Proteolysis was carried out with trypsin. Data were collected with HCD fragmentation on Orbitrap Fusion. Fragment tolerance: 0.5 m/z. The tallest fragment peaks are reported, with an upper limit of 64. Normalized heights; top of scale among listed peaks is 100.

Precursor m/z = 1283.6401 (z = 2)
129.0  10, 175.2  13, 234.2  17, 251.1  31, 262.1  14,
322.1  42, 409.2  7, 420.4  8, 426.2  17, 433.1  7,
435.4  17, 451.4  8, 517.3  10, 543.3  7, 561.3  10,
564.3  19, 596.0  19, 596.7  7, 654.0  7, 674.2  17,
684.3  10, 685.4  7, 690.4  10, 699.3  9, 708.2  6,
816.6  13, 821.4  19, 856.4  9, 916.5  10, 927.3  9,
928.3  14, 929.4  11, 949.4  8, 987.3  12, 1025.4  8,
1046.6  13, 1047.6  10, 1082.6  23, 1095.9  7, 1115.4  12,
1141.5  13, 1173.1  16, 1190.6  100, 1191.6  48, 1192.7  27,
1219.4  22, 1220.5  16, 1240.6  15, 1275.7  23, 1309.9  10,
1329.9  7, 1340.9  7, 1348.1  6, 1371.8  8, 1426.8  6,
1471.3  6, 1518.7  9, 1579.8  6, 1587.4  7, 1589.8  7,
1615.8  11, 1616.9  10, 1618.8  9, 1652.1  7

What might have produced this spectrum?
LHALESGIQVDYVQETVEEHAAK
Confidence: 99%

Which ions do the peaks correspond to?
| m/z | ion |
|---|---|
| 426.2 | y4 |
| 684.3 | y6 |
| 1141.5 | y10 |
| 1240.6 | y11 |
| 1518.7 | y13 |
| 251.1 | b2 |
| 322.1 | b3 |
| 435.4 | b4 |
| 564.3 | b5 |
| 708.2 | b7 |
| 821.4 | b8 |
| 949.4 | b9 |
| 129.0 | y1-H2O |
| 409.2 | y4-NH3 |
| 690.4 | b7-H2O |